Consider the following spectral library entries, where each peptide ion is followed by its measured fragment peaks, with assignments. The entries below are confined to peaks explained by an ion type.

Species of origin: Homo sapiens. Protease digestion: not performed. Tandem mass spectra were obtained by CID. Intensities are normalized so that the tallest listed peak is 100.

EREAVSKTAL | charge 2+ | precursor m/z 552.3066
286.150 5 b2
286.175 5 y3-H2O
301.186 5 internal KTA
304.186 6 y3
388.217 8 internal SKTA
400.716 13 b7++
414.269 5 y4-H2O
415.194 5 b3
432.280 6 y4
442.235 42 b8-H2O++
451.240 46 b8++
477.753 31 b9-H2O++
486.759 59 b9++
487.785 39 y9++
501.304 8 y5-H2O
519.313 12 y5
543.789 5 precursor-NH3++
557.303 5 a5
567.287 20 b5-H2O
585.298 61 b5
654.322 12 b6-H2O
672.331 21 b6
782.417 42 b7-H2O
800.427 100 b7
Assignment confidence: confident

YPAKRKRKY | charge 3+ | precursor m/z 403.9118
136.076 13 Imm-Y
182.081 2 y1
233.129 4 a2
261.123 2 b2
314.150 2 b3-H2O
349.558 32 y8+++
364.213 3 b6-NH3++
439.788 5 y6++
466.792 1 y7-NH3++
475.307 32 y7++
506.316 1 b8-NH3++
514.828 12 b8++
523.833 100 y8++
Assignment confidence: confident

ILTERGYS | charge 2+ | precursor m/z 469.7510
199.181 19 a2
227.175 18 b2
269.112 2 y2
347.660 6 y6-H2O++
356.666 3 y6++
404.203 18 y7-H2O++
408.224 18 b7-H2O++
417.229 10 b7++
439.253 2 b4-H2O
482.236 2 y4
611.279 5 y5
613.365 2 b5
694.316 6 y6-H2O
712.326 100 y6
807.403 10 y7-H2O
815.439 3 b7-H2O
825.410 3 y7
833.453 11 b7
Assignment confidence: confident

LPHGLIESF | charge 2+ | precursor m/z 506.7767
166.086 28 y1
199.180 4 internal LI-CO
215.138 4 internal IE-CO
227.175 4 internal LI
235.107 5 y2-H2O
243.133 6 internal IE
253.118 49 y2
348.202 4 b3
364.150 12 y3-H2O
382.161 8 y3
392.703 16 y7-H2O++
405.224 6 b4
415.231 4 b8-H2O++
424.238 14 b8++
441.231 9 y8-H2O++
477.234 8 y4-H2O
518.309 22 b5
631.394 47 b6
647.348 6 internal PHGLIE
760.435 100 b7
829.456 7 b8-H2O
847.469 54 b8
881.452 5 y8-H2O
899.461 3 y8
Assignment confidence: confident